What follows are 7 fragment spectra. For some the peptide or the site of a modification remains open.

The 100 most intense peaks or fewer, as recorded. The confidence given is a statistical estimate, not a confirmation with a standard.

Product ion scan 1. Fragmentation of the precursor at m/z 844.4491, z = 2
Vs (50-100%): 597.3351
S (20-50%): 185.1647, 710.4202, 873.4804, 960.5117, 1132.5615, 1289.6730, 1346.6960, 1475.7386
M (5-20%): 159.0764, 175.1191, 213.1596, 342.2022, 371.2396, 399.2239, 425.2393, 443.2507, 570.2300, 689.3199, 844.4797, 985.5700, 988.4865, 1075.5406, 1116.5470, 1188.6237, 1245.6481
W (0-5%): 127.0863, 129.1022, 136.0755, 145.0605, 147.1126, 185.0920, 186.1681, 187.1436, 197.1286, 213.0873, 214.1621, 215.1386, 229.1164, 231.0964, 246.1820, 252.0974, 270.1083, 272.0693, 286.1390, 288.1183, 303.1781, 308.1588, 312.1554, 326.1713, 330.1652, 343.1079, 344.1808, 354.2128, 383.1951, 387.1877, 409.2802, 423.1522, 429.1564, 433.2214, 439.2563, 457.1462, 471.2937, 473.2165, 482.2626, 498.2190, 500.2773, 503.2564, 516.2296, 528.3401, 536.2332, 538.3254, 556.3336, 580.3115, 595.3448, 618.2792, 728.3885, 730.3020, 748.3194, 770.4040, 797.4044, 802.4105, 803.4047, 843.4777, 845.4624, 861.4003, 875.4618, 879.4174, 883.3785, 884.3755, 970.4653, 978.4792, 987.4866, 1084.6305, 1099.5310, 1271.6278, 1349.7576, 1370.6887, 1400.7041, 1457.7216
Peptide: LVETLD[Carbamidomethyl]SYIPEPVR - leaning
Ions assigned:
136.0755 → imm Y
175.1191 → y1
185.1647 → a2
186.1681 → a2 M+1
187.1436 → TL-CO internal
197.1286 → PV internal
213.0873 → ET-H2O internal
213.1596 → b2
214.1621 → b2 M+1
215.1386 → TL internal
229.1164 → VE internal
231.0964 → ET internal
286.1390 → LD[Carbamidomethyl] internal
308.1588 → EPV-H2O internal
312.1554 → VET-H2O internal
326.1713 → EPV internal
330.1652 → VET internal
342.2022 → b3
344.1808 → ETL internal
354.2128 → y3-NH3
371.2396 → y3
387.1877 → TLD[Carbamidomethyl] internal
423.1522 → D[Carbamidomethyl]SY internal
425.2393 → b4-H2O
443.2507 → b4
516.2296 → ETLD[Carbamidomethyl] internal
528.3401 → a5
536.2332 → LD[Carbamidomethyl]SY internal
538.3254 → b5-H2O
556.3336 → b5
580.3115 → y5-NH3
597.3351 → y5
710.4202 → y6
728.3885 → b6
797.4044 → b7-H2O
873.4804 → y7
960.5117 → y8
978.4792 → b8
1132.5615 → y9
1188.6237 → b10
1245.6481 → y10
1346.6960 → y11
1457.7216 → y12-H2O
1475.7386 → y12

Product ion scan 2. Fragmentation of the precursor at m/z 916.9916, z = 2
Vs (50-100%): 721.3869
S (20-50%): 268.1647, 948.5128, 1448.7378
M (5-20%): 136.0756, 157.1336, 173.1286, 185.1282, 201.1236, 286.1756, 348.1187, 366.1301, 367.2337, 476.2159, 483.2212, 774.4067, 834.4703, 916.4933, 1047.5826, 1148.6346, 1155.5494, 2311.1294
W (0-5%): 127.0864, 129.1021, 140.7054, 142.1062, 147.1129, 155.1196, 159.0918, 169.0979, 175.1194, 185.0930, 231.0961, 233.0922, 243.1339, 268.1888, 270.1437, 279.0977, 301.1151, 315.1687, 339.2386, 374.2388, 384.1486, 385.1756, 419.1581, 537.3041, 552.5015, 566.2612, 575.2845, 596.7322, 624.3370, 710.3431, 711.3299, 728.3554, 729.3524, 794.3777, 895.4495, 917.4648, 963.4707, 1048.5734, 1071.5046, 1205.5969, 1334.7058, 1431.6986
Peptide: AITVN[Deamidated]GQTVNIPSYQVK - tentative; AITVNGQ[Deamidated]TVNIPSYQVK - tentative
The peaks do not settle the modification site.
Protein's organism: Pseudomonas aeruginosa
Ions assigned (top candidate):
129.1021 → y1-H2O
136.0756 → imm Y
147.1129 → y1
157.1336 → a2
173.1286 → TV-CO internal
185.0930 → PS internal
185.1282 → b2
201.1236 → TV internal
268.1647 → b3-H2O
286.1756 → b3
301.1151 → N[Deamidated]GQ internal
315.1687 → TVN internal
367.2337 → b4-H2O
374.2388 → y3
476.2159 → PSYQ internal
537.3041 → y4
575.2845 → PSYQV internal
624.3370 → y5
721.3869 → y6
774.4067 → y14^2
834.4703 → y7
948.5128 → y8
1047.5826 → y9
1148.6346 → y10
1431.6986 → y13-NH3
1448.7378 → y13

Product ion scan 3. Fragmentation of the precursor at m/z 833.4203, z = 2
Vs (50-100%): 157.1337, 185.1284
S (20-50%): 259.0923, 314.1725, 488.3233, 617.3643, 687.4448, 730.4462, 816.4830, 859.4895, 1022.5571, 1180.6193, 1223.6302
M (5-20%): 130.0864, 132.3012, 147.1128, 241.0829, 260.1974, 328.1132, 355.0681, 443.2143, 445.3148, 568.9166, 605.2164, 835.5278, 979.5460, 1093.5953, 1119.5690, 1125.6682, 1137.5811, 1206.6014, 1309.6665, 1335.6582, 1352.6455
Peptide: ALEESNYELEGK[Carbamyl]IK - fairly confident
Mods: carbamylation on K12; Bonds covered: 10 of 13; Protein's organism: Homo sapiens; Stretches of unproven order: A1-L2, S5-N6, G11-K12
Ions assigned:
130.0864 → y1-NH3
147.1128 → y1
157.1337 → a2
185.1284 → b2
241.0829 → EE-H2O internal
259.0923 → EE internal
260.1974 → y2
314.1725 → b3
443.2143 → b4
488.3233 → y4
617.3643 → y5
730.4462 → y6
859.4895 → y7
1022.5571 → y8
1119.5690 → y9-NH3
1206.6014 → y10-NH3
1223.6302 → y10
1335.6582 → y11-NH3

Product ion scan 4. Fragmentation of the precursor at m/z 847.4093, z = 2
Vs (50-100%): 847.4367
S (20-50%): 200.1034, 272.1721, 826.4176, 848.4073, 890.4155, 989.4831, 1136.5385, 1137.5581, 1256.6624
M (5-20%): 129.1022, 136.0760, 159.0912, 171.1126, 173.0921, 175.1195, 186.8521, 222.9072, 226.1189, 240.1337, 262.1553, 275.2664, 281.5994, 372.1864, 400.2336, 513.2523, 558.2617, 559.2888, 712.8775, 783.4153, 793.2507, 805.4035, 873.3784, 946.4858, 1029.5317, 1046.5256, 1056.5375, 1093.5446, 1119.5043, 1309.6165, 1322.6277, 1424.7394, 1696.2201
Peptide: ATAQWFVGM[Oxidation]DK[Carbamyl]QPR - fairly confident
Mods: oxidation on M9 and carbamylation on K11; Bonds covered: 8 of 13; Protein's organism: Pseudomonas aeruginosa; Stretches of unproven order: A1-T2, A3-Q4, G8-K11
Ions assigned:
159.0912 → imm W
173.0921 → b2
175.1195 → y1
200.1034 → AQ internal
226.1189 → b3-H2O
272.1721 → y2
372.1864 → b4
400.2336 → y3
558.2617 → b5
826.4176 → y7-CH4SO
873.3784 → y7-NH3
890.4155 → y7
989.4831 → y8
1136.5385 → y9
1322.6277 → y10

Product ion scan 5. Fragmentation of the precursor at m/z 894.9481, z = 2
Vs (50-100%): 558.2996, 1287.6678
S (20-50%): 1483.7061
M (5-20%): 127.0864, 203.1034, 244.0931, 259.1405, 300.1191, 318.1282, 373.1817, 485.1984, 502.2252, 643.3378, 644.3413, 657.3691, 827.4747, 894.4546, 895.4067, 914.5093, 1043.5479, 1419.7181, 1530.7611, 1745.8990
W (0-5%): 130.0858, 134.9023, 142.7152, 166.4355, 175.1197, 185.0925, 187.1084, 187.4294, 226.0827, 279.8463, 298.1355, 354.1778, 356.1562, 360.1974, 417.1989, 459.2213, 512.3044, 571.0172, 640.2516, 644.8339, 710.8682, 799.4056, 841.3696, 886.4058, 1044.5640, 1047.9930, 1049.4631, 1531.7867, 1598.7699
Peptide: SK[Carbamyl]NEPFESGIVPTGGAR - fairly confident
Mods: carbamylation on K2; Bonds covered: 10 of 16; Protein's organism: Pseudomonas aeruginosa; Stretches of unproven order: S1-K2, P5-F6, G9-I10, P12-T13, G14-A16
Ions assigned:
175.1197 → y1
226.0827 → NE-H2O internal
244.0931 → NE internal
259.1405 → b2
356.1562 → b3-NH3
360.1974 → y4
373.1817 → b3
485.1984 → b4-NH3
502.2252 → b4
558.2996 → y6
644.3413 → y13^2
657.3691 → y7
827.4747 → y9
914.5093 → y10
1043.5479 → y11
1287.6678 → y13
1530.7611 → y15

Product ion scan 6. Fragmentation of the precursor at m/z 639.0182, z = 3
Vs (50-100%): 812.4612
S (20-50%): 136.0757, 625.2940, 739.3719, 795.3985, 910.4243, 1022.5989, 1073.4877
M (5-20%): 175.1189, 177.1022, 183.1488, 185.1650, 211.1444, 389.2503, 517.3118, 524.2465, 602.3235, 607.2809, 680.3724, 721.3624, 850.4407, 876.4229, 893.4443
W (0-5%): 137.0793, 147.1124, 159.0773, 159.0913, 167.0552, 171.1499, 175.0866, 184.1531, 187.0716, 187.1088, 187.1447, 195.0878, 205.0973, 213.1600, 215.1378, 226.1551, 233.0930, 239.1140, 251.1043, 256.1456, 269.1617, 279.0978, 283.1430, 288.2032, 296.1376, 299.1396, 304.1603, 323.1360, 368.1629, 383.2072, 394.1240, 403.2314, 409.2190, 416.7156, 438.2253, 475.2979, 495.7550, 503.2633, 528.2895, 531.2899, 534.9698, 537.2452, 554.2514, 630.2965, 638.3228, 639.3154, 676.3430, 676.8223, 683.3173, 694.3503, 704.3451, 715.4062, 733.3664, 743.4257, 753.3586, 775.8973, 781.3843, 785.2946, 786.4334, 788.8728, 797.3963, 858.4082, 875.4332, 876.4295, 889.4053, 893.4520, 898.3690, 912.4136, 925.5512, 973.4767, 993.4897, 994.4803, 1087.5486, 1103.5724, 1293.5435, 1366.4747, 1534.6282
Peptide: THGLDTPK[Carbamyl]PLPLAQVER - fairly confident
Mods: carbamylation on K8; Bonds covered: 14 of 16; Protein's organism: Pseudomonas aeruginosa; Stretches of unproven order: T1-H2, P7-K8
Ions assigned:
175.1189 → y1
183.1488 → PL-CO internal
184.1531 → PL-CO internal M+1
195.0878 → HG internal
211.1444 → PL internal
239.1140 → b2
269.1617 → PK[Carbamyl] internal
296.1376 → b3
304.1603 → y2
403.2314 → y3
409.2190 → b4
438.2253 → b8-H2O^2
495.7550 → b9^2
524.2465 → b5
531.2899 → y4
602.3235 → y5
607.2809 → b6-H2O
625.2940 → b6
704.3451 → b7-H2O
715.4062 → y6
812.4612 → y7
875.4332 → b8-H2O
876.4229 → b8-NH3
893.4443 → b8
925.5512 → y8
973.4767 → b9-NH3
1022.5989 → y9
1103.5724 → b10

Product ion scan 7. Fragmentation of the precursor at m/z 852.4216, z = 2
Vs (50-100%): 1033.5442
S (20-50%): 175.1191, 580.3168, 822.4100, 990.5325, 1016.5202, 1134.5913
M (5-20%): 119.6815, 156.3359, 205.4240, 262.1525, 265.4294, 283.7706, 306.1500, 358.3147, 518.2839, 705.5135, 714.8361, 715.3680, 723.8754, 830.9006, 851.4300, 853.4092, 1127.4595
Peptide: VDGPSNTPQLDK[Carbamyl]FSR - tentative
Ions assigned:
175.1191 → y1
262.1525 → y2
580.3168 → y4
1016.5202 → y8-NH3
1033.5442 → y8
1134.5913 → y9

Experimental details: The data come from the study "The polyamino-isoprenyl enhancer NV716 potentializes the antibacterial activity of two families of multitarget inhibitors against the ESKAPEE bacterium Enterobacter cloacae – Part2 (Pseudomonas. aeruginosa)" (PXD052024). The sample material stems from Pseudomonas aeruginosa BWHPSA046. Proteins were digested with trypsin. Analysis was carried out on Q Exactive Plus. Charge deconvolution was applied to those fragments whose charge was readable.